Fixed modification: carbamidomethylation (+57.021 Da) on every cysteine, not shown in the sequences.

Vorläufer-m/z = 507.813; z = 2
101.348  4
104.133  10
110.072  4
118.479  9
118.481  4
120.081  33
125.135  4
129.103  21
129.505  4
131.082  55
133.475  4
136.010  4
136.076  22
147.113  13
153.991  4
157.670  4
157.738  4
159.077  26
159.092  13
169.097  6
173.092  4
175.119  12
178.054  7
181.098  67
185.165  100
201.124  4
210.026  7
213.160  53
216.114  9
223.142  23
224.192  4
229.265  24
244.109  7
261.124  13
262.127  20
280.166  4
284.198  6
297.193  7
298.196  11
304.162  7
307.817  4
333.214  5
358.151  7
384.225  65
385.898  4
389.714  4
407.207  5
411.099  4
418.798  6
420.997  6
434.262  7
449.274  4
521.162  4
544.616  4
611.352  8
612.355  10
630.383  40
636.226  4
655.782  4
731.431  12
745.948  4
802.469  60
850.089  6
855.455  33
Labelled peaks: 129.103 -> y1-18, 147.113 -> y1, 185.165 -> a2, 213.160 -> b2, 284.198 -> b3, 333.214 -> y3, 434.262 -> y4, 449.274 -> y9-18^2, 630.383 -> y6, 731.431 -> y7, 802.469 -> y8
Candidate: VLATPVTVSK
P(correct): 99%
Calculated monoisotopic mass: 1013.6121 Da; Backbone bonds with an ion: 6 of 9; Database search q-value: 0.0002; Neutral mass: 1013.611 Da

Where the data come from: The analysed material came from Mus musculus. Proteins were subjected to digestion with trypsin. Instrument: Q Exactive HF. These are deconvoluted peaks, so an ion of higher charge, the precursor included, can appear at its 1+ m/z.